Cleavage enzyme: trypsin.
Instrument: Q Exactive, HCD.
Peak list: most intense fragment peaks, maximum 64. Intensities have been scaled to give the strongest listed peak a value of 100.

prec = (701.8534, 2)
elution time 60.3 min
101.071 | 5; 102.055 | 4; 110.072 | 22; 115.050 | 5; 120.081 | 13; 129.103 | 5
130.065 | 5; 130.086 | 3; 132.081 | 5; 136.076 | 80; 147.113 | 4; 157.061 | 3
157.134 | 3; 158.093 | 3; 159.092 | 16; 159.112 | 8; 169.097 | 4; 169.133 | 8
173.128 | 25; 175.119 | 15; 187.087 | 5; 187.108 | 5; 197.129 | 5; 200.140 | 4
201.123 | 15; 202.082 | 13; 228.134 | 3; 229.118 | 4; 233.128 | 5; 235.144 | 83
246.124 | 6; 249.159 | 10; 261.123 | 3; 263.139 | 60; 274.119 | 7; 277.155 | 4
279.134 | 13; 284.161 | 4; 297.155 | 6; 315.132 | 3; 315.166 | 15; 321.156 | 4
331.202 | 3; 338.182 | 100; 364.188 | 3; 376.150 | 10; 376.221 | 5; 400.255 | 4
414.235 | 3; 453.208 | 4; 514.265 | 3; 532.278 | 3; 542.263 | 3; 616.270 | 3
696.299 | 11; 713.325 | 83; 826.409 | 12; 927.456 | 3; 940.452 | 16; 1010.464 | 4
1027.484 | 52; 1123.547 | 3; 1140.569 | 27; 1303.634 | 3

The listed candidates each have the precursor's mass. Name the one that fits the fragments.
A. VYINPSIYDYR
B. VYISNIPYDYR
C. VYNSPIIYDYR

B: VYISNIPYDYR. A count of matched b and y ions gives 9 for A, 12 for B and 7 for C.

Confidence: confident, 99%
Peak labels: 338.182 (y2+) | 713.325 (y5+) | 235.144 (a2+) | 136.076 (Y immonium) | 263.139 (b2+) | 1027.484 (y8+) | 1140.569 (y9+) | 173.128 (internal IS-CO) | 940.452 (y7+) | 315.166 (internal ISN) | 201.123 (internal IS) | 175.119 (y1+) | 202.082 (internal SN) | 826.409 (y6+) | 696.299 (y5-NH3+) | 249.159 (internal YI-CO) | 376.150 (internal PYD) | 297.155 (internal ISN-H2O) | 233.128 (internal PY-CO) | 376.221 (b3+) | 277.155 (internal YI) | 1010.464 (y8-NH3+) | 321.156 (y2-NH3+) | 200.140 (internal NI-CO) | 453.208 (y3+) | 1123.547 (y9-NH3+) | 261.123 (internal PY) | 158.093 (y1-NH3+) | 1303.634 (y10+) | 364.188 (internal YIS) | 616.270 (y4+) | 228.134 (internal NI)